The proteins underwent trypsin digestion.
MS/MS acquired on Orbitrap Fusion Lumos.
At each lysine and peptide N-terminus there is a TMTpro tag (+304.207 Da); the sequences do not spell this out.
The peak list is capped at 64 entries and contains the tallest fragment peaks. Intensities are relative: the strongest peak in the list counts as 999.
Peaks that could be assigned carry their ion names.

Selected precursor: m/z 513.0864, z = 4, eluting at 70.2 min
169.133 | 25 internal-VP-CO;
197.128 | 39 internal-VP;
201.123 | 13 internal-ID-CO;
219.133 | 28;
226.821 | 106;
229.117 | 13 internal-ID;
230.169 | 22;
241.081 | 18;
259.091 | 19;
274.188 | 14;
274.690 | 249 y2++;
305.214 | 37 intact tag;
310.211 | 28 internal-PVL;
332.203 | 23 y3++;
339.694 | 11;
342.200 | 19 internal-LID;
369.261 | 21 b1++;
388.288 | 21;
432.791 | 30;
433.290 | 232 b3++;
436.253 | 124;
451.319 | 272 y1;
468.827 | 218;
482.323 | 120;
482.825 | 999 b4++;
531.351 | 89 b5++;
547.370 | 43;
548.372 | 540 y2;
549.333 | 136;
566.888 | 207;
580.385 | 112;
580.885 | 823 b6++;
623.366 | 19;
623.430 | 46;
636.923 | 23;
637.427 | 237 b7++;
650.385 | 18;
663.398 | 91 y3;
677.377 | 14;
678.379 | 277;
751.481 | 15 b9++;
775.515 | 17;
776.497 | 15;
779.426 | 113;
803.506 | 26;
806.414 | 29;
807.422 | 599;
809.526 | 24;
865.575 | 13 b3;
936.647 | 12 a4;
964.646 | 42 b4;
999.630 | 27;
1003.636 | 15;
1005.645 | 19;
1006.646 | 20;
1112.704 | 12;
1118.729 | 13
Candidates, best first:
- KAGVPVLIDPK (prob. 99%)
Molecular formula: C77[13C]21H168N16[15N]6O23; Calculated monoisotopic mass: 2048.3179 Da; Precursor mass error: -0.7 ppm; Matched intensity: 60%; Backbone bonds with an ion: 9 of 10; Neutral mass: 2048.316 Da; Residues the ladder does not order: A2-G3